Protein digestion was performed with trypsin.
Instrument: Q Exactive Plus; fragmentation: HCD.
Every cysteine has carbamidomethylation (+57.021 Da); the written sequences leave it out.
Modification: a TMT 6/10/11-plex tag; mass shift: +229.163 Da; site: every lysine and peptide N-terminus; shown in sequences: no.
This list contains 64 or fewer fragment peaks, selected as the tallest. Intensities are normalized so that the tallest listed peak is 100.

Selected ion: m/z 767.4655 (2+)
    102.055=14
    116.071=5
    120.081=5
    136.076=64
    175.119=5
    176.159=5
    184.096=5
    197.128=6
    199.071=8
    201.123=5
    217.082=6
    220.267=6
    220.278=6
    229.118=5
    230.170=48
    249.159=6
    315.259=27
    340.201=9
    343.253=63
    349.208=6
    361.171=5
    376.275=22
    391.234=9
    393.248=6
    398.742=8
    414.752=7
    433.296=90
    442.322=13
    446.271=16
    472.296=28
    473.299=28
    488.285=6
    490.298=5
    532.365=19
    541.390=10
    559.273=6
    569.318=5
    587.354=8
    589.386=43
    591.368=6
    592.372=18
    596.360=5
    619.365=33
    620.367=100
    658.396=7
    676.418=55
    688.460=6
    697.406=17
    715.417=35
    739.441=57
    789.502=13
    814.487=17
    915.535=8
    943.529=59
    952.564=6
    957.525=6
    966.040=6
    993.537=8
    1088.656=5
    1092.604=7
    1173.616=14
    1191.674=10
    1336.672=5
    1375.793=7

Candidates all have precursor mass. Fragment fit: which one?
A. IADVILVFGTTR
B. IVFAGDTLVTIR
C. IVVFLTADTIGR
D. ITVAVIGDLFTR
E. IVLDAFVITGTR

The answer is C.

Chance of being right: 0.98
Peak annotations:
175.12 → y(1)
446.27 → y(4)
993.54 → y(9)
1092.60 → y(10)
1191.67 → y(11)
343.25 → b(1)
442.32 → b(2)
541.39 → b(3)
688.46 → b(4)
1088.66 → b(8)
315.26 → a(1)
120.08 → imm. F
230.17 → cleaved tag